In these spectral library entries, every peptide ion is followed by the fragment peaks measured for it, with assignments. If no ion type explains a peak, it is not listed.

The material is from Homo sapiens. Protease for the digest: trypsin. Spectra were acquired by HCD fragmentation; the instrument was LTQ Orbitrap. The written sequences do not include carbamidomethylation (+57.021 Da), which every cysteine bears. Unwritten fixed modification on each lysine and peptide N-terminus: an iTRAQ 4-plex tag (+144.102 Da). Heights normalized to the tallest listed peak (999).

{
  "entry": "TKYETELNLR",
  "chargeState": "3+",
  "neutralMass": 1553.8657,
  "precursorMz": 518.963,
  "mzs": [745.420, 666.358, 655.365, 644.373, 634.343, 577.322, 520.779, 515.330, 512.959, 511.775, 456.258, 447.253, 405.734, 402.246, 385.218, 341.213, 288.202, 259.680, 218.163, 175.119, 158.092, 145.108, 136.076],
  "intensities": [536, 131, 474, 261, 247, 106, 420, 626, 525, 123, 225, 208, 999, 274, 98, 243, 92, 71, 96, 212, 124, 189, 131],
  "assignment": ["y6", "int KYET", "y9^2", "y5", "b8^2", "b7^2", "b6^2", "y4", "precursor-18^3", "b6-18^2", "b5^2", "b5-18^2", "b4^2", "y3", "y3-17", "b3^2", "y2", "b2^2", "a1", "y1", "y1-17", "whole tag", "Y immonium"]
}
Certainty: firm

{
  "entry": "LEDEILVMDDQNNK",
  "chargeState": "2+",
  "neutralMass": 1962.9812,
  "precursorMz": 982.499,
  "mzs": [877.415, 857.474, 762.389, 744.393, 647.362, 631.307, 630.336, 629.353, 519.305, 502.266, 405.260, 388.233, 387.239, 291.215, 258.196],
  "intensities": [79, 67, 85, 228, 208, 520, 141, 70, 119, 999, 180, 119, 76, 691, 67],
  "assignment": ["y6", "b6", "y5", "b5", "y4", "b4", "y4-17", "y4-18", "y3", "b3", "y2", "y2-17", "b2", "y1", "b1"]
}
Certainty: firm

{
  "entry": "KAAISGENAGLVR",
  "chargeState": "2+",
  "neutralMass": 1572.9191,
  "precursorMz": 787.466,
  "mzs": [902.469, 672.461, 644.469, 629.372, 594.836, 594.333, 559.378, 488.342, 473.283, 460.343, 444.292, 417.306, 175.119, 158.092, 145.108, 112.086],
  "intensities": [333, 794, 236, 396, 290, 288, 999, 647, 212, 279, 270, 498, 561, 417, 591, 376],
  "assignment": ["y9", "b4", "a4", "y6", "b10^2 13C", "b10^2", "b3", "b2", "b7^2", "a2", "y4", "b1", "y1", "y1-17", "whole tag", "R-17 immonium"]
}
Certainty: firm

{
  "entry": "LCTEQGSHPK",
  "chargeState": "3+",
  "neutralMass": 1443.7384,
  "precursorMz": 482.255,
  "mzs": [920.430, 902.420, 833.399, 776.377, 669.384, 648.318, 630.308, 620.323, 594.285, 525.330, 519.276, 507.319, 501.265, 476.584, 476.252, 418.228, 390.712, 390.217, 388.271, 370.261, 291.218, 258.197, 235.119, 230.203],
  "intensities": [16, 28, 27, 29, 31, 87, 17, 18, 13, 13, 14, 10, 48, 23, 21, 26, 20, 18, 999, 121, 235, 25, 13, 16],
  "assignment": ["b7", "b7-18", "b6", "b5", "y5", "b4", "b4-18", "a4", "y9^2", "y3", "b3", "y3-18", "b3-18", "precursor-17^3", "precursor-18^3", "b2", "y6-17^2", "y6-18^2", "y2", "y2-18", "y1", "b1", "int HP", "a1"]
}
Certainty: firm

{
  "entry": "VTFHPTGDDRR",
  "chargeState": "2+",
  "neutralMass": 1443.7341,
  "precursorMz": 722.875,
  "mzs": [816.394, 799.376, 798.386, 714.368, 713.869, 642.285, 629.352, 601.358, 492.293, 474.282, 464.297, 446.247, 428.237, 345.224, 331.220, 327.215, 314.193, 313.210, 272.135, 244.177, 235.119, 216.182, 175.119, 158.092, 157.108, 145.109, 112.086, 110.071],
  "intensities": [103, 183, 146, 882, 850, 225, 427, 778, 599, 311, 581, 232, 310, 277, 265, 313, 81, 439, 119, 153, 214, 126, 999, 206, 81, 348, 159, 336],
  "assignment": ["y7", "y7-17", "y7-18", "precursor-18^2 13C", "precursor-18^2", "int PTGDDR", "b4", "a4", "b3", "b3-18", "a3", "y3", "y3-18", "b2", "y2", "b2-18", "y2-17", "y2-18", "int DR", "b1", "int HP", "a1", "y1", "y1-17", "y1-18", "whole tag", "R-17 immonium", "H immonium"]
}
Certainty: firm